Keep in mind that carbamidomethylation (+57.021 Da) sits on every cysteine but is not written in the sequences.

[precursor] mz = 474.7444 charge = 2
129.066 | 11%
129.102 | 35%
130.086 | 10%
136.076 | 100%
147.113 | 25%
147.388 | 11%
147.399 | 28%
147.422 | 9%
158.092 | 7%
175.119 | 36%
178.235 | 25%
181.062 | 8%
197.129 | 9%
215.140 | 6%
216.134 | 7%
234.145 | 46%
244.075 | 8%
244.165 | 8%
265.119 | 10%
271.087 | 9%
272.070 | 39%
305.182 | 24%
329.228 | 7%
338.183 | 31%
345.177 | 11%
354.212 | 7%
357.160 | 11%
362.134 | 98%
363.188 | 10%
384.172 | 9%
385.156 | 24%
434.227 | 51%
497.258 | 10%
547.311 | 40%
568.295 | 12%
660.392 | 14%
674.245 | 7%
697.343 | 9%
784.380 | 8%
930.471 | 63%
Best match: QCILAESK (very high)
Calculated monoisotopic mass: 947.4746 Da; Matched intensity: 41%; Backbone bonds with an ion: 6 of 7; Residues the ladder does not order: Q1-C2
Fragment annotation:
- 129.10: y1-H2O
- 130.09: y1-NH3
- 147.11: y1
- 216.13: y2-H2O
- 234.15: y2
- 271.09: b2-H2O
- 272.07: b2-NH3
- 345.18: y3-H2O
- 363.19: y3
- 384.17: b3-H2O
- 385.16: b3-NH3
- 434.23: y4
- 497.26: b4-H2O
- 547.31: y5
- 568.30: b5-H2O
- 660.39: y6
- 697.34: b6-H2O
- 784.38: b7-H2O

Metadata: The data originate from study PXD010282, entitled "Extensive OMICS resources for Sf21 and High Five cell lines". Species in the dataset: Spodoptera frugiperda and Trichoplusia ni. Sample details: strain: High Five; material: cells; extract: tryptic peptides, high pH reversed-phase prefractionated; method: MaxQuant Andromeda peak list, HCD FTMS. The peptides result from digestion with trypsin. Where isotope peaks gave a fragment's charge, it was converted to its singly charged m/z.